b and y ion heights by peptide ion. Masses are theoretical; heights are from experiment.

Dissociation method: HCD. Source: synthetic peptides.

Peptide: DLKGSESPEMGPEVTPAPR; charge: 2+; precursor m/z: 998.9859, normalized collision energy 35
mz:175.119 ab:1500 y1
mz:229.118 ab:900 b2
mz:272.172 ab:2000 y2
mz:343.209 ab:500 y3
mz:357.213 ab:300 b3
mz:414.235 ab:3101 b4
mz:440.262 ab:5898 y4
mz:501.267 ab:1400 b5
mz:541.309 ab:3999 y5
mz:630.309 ab:1801 b6
mz:640.378 ab:2000 y6
mz:640.819 ab:700 y12²⁺
mz:717.341 ab:1801 b7
mz:769.420 ab:300 y7
mz:866.473 ab:3101 y8
mz:884.930 ab:5601 y17²⁺
mz:923.495 ab:7202 y9
mz:941.472 ab:1801 y18²⁺
mz:943.437 ab:600 b9
mz:1054.535 ab:3301 y10
mz:1074.477 ab:500 b10
mz:1131.499 ab:300 b11
mz:1183.578 ab:1000 y11
mz:1280.630 ab:10000 y12
mz:1367.662 ab:3501 y13
mz:1496.705 ab:800 y14
mz:1583.737 ab:600 y15
mz:1640.758 ab:900 y16

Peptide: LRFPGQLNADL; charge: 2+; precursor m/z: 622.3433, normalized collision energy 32
mz:132.102 ab:2900 y1
mz:247.129 ab:3799 y2
mz:270.192 ab:2800 b2
mz:318.166 ab:600 y3
mz:350.200 ab:2000 b6²⁺
mz:406.742 ab:1500 b7²⁺
mz:417.261 ab:2700 b3
mz:432.209 ab:300 y4
mz:463.764 ab:1801 b8²⁺
mz:499.283 ab:3799 b9²⁺
mz:514.314 ab:400 b4
mz:545.293 ab:200 y5
mz:556.796 ab:500 b10²⁺
mz:571.335 ab:1600 b5
mz:699.394 ab:10000 b6
mz:812.478 ab:5698 b7
mz:827.426 ab:700 y8
mz:926.521 ab:4700 b8
mz:974.494 ab:400 y9
mz:997.558 ab:2900 b9
mz:1112.585 ab:4099 b10
mz:1130.595 ab:200 y10

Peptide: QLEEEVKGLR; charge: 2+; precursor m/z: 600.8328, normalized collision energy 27
mz:175.119 ab:1700 y1
mz:242.150 ab:3401 b2
mz:288.203 ab:300 y2
mz:345.224 ab:4500 y3
mz:351.219 ab:200 y6²⁺
mz:371.193 ab:1300 b3
mz:415.740 ab:1500 y7²⁺
mz:473.319 ab:3501 y4
mz:480.261 ab:2100 y8²⁺
mz:500.235 ab:300 b4
mz:536.803 ab:2500 y9²⁺
mz:572.388 ab:3000 y5
mz:629.278 ab:500 b5
mz:701.430 ab:2800 y6
mz:728.346 ab:500 b6
mz:830.473 ab:4299 y7
mz:959.516 ab:10000 y8
mz:1026.547 ab:400 b9
mz:1072.600 ab:800 y9

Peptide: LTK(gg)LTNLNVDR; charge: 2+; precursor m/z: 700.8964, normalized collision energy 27
mz:175.119 ab:1500 y1
mz:215.139 ab:500 b2
mz:290.146 ab:1200 y2
mz:389.214 ab:700 y3
mz:457.277 ab:3501 b3
mz:503.257 ab:2100 y4
mz:570.361 ab:2100 b4
mz:593.831 ab:7202 y9²⁺
mz:616.341 ab:1600 y5
mz:644.354 ab:4600 y10²⁺
mz:671.409 ab:700 b5
mz:730.384 ab:3101 y6
mz:831.432 ab:10000 y7
mz:898.536 ab:900 b7
mz:944.516 ab:9302 y8
mz:1186.654 ab:2000 y9
mz:1287.702 ab:300 y10

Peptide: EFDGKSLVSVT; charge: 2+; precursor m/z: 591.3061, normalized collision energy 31
mz:120.066 ab:10000 y1
mz:219.134 ab:4199 y2
mz:277.118 ab:1400 b2
mz:306.166 ab:800 y3
mz:392.145 ab:500 b3
mz:577.262 ab:900 b5
mz:664.294 ab:1600 b6
mz:733.445 ab:400 y7
mz:777.378 ab:2300 b7
mz:790.467 ab:800 y8
mz:876.446 ab:1899 b8
mz:905.494 ab:1899 y9
mz:963.478 ab:3799 b9
mz:1062.547 ab:500 b10

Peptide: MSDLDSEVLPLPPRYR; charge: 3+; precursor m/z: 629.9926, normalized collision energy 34
mz:175.119 ab:3101 y1
mz:219.080 ab:1801 b2
mz:334.107 ab:3501 b3
mz:344.698 ab:1400 y5²⁺
mz:449.767 ab:4099 y7²⁺
mz:506.309 ab:2300 y8²⁺
mz:555.843 ab:2800 y9²⁺
mz:591.336 ab:600 y4
mz:620.364 ab:1700 y10²⁺
mz:663.880 ab:10000 y11²⁺
mz:688.389 ab:2700 y5
mz:721.394 ab:8999 y12²⁺
mz:777.936 ab:6299 y13²⁺
mz:835.449 ab:6802 y14²⁺
mz:878.965 ab:8301 y15²⁺
mz:898.526 ab:4199 y7
mz:1011.610 ab:900 y8

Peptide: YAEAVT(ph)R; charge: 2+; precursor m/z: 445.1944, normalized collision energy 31
mz:175.119 ab:2200 y1
mz:235.108 ab:10000 b2
mz:356.133 ab:300 y2
mz:364.150 ab:1300 b3
mz:435.187 ab:400 b4
mz:455.201 ab:400 y3
mz:526.238 ab:2500 y4
mz:655.281 ab:1500 y5
mz:726.318 ab:3799 y6